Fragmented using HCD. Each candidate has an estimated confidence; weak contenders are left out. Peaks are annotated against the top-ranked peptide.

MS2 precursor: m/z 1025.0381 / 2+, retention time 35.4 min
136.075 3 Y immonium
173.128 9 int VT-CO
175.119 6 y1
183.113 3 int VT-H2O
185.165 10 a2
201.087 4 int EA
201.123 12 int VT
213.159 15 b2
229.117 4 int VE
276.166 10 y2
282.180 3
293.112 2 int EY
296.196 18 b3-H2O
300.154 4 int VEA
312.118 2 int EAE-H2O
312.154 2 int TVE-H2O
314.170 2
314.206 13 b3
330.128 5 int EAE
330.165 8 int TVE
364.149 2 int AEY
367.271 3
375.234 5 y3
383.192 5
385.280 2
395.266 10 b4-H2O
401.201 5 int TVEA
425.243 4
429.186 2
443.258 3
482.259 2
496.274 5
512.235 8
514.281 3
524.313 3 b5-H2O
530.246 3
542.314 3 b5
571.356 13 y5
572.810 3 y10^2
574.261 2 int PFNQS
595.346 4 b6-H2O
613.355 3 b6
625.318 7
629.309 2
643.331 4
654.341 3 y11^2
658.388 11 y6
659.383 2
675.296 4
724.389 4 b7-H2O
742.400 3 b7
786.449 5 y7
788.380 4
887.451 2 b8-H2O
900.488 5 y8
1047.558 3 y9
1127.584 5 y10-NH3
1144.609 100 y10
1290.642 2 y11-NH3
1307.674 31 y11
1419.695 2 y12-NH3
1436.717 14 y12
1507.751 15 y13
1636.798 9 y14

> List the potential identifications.
LVTVEAEYPFNQSPVVTR
How sure: confident

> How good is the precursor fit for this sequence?
The error is +1.8 ppm, given a calculated m/z of 1025.0362.

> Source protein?
Secreted Ly-6/uPAR-related protein 1 (SLURP1, P55000), residues 54 to 71.

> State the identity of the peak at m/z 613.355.
The peak at m/z 613.355 comes from b6, that is, the first 6 residues (LVTVEA), charge 1+.

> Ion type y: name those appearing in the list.
y1, y2, y3, y5, y6, y7, y8, y9, y10, y11, y12, y13 and y14.